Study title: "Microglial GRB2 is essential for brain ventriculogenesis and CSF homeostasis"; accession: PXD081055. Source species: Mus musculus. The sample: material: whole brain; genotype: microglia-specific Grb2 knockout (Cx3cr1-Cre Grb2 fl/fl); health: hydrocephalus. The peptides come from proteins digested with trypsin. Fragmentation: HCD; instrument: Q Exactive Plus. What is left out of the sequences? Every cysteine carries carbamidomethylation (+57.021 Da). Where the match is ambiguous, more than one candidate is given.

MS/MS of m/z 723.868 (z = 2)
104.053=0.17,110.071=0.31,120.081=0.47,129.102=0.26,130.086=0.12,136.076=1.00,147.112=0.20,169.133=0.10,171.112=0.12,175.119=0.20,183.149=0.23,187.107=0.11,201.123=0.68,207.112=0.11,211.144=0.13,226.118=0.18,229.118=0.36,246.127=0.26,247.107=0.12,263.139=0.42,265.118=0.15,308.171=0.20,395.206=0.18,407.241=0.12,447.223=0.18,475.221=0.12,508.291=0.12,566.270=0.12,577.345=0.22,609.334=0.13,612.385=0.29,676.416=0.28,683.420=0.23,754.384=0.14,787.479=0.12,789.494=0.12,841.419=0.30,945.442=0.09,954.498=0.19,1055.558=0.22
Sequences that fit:
  DLYTLSGLHPSPF 0.99
Mods: none | Molecular formula: C68H99N15O20 | Monoisotopic mass: 1445.7191 Da | Bond coverage: 7 of 12 | Observed mass: 1445.721 Da | Specificity: one end was not made by the enzyme | Order not shown by the fragments: D1-L2, G7-H9, P10-S11, P12-F13
Ions assigned: 110.071 (imm(H)); 120.081 (imm(F)); 136.076 (imm(Y)); 171.112 (GL internal); 201.123 (a(2)); 229.118 (b(2)); 247.107 (YT-H2O internal); 263.139 (y(2)); 265.118 (YT internal); 308.171 (GLH internal); 395.206 (SGLH internal); 447.223 (y(4)); 475.221 (b(4)-H2O); 566.270 (y(5)-H2O); 754.384 (y(7)); 841.419 (y(8)); 954.498 (y(9)); 1055.558 (y(10))